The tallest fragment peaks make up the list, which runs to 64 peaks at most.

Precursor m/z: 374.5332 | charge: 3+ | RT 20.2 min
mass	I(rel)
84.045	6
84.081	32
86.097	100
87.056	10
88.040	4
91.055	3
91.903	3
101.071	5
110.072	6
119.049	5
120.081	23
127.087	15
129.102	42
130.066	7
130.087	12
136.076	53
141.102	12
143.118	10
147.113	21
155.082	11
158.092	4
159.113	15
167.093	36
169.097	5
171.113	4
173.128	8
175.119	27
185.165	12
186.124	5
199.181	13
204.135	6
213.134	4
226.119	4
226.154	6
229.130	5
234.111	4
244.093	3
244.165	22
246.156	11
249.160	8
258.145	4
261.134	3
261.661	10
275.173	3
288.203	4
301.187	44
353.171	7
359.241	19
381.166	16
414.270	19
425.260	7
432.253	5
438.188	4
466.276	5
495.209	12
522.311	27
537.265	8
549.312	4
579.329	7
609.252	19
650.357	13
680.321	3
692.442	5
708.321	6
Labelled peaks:
y1: 147.113
y2: 244.165
y3: 301.187
y4: 414.270
b2: 381.166
b3: 438.188
b4: 495.209
b5: 609.252
b6: 708.321
y1-H2O: 129.102
y1-NH3: 130.087
y2-H2O: 226.154
a1: 167.093
a2: 353.171
a6: 680.321
immonium K-NH3: 84.081
immonium L/I: 86.097
immonium N: 87.056
immonium H: 110.072
Candidate peptides:
  (+57.02)-HWGGNVLGPK, probability 40%
  H(+57.02)WGGNVLGPK, probability 30%
  other, probability 30%
These differ only in where the modification sits.

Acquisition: The sample material stems from Homo sapiens. Experimental condition: strain: HEK293T; material: cells; treatment: paclitaxel (mitotic arrest); time: mitosis; medium: DMEM with 10% fetal bovine serum; extract: anti-FLAG immunoprecipitation, in-gel digest. Protease for the digest: trypsin. Run on Q Exactive HF, fragmented with HCD.